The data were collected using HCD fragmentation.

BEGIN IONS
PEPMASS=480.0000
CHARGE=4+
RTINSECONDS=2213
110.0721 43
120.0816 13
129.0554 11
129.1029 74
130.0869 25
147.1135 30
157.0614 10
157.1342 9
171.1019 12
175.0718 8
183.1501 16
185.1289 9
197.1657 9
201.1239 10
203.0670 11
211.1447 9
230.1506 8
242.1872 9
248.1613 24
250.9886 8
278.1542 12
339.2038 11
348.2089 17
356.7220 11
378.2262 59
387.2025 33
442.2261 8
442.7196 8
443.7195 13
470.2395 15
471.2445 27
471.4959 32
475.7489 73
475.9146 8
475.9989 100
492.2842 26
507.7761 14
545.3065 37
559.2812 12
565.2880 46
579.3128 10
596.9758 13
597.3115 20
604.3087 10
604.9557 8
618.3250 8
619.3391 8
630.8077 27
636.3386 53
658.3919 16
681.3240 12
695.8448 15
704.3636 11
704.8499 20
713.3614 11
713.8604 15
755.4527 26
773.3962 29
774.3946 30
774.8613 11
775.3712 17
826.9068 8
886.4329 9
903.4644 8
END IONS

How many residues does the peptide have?
The peptide is 17 residues long.

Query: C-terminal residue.
Residue: lysine (K).

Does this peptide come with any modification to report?
No, nothing to report.

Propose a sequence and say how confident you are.
  KLKGETMDLQHGSPFTK [90%]

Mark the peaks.
475.9989 = precursor-NH3++++ 13C, 129.1029 = y1-H2O+, 475.7489 = precursor-NH3++++, 636.3386 = y6+, 565.2880 = y10++, 110.0721 = imm H, 387.2025 = y7++, 147.1135 = y1+, 773.3962 = y7+, 630.8077 = y11++, 492.2842 = y4+, 130.0869 = y1-NH3+, 248.1613 = y2+, 597.3115 = y16+++ 13C, 704.8499 = b13-NH3++, 713.8604 = b13++ 13C, 507.7761 = y9++, 443.7195 = b8-NH3++, 120.0816 = imm F, 596.9758 = y16+++, 559.2812 = y15+++, 704.3636 = b13-H2O++, 713.3614 = b13++, 579.3128 = y5+, 886.4329 = b8-NH3+, 242.1872 = b2+, 475.9146 = b13+++, 442.2261 = y8-H2O++, 442.7196 = y8-NH3++, 903.4644 = b8+, 230.1506 = y2-H2O+, 618.3250 = y6-H2O+, 826.9068 = b15-NH3++